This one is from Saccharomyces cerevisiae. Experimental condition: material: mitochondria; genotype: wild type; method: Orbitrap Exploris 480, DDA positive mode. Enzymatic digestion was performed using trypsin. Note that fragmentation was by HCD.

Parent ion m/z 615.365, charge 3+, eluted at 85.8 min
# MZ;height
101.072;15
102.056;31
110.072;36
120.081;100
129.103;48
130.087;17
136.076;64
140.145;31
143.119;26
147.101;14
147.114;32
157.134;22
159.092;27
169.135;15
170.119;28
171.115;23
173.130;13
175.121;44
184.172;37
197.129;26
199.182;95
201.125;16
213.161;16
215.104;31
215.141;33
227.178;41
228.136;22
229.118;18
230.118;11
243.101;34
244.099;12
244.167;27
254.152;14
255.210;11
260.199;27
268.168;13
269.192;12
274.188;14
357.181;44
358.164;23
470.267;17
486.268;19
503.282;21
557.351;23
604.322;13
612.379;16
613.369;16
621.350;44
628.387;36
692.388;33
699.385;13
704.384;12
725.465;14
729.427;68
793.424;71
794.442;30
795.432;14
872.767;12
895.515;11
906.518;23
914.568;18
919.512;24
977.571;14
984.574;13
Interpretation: IIVGSAALAAAITASIM(ox)VR
Assignment confidence: confident, 99%
Mods: oxidation on M17 | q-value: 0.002 | Protein: Mitochondrial outer membrane protein OM45 (OM45, P16547) | Protein positions: 5-23 | Measured neutral mass: 1843.073 Da
Fragment annotation: y1 at 175.121; a2 at 199.182; b2 at 227.178; internal SAA at 230.118; y2 at 274.188; y5-CH4SO at 557.351; y5-NH3 at 604.322; b7 at 612.379; y5 at 621.350; y6-CH4SO at 628.387; y6 at 692.388; b8 at 725.465; y7 at 793.424; y8 at 906.518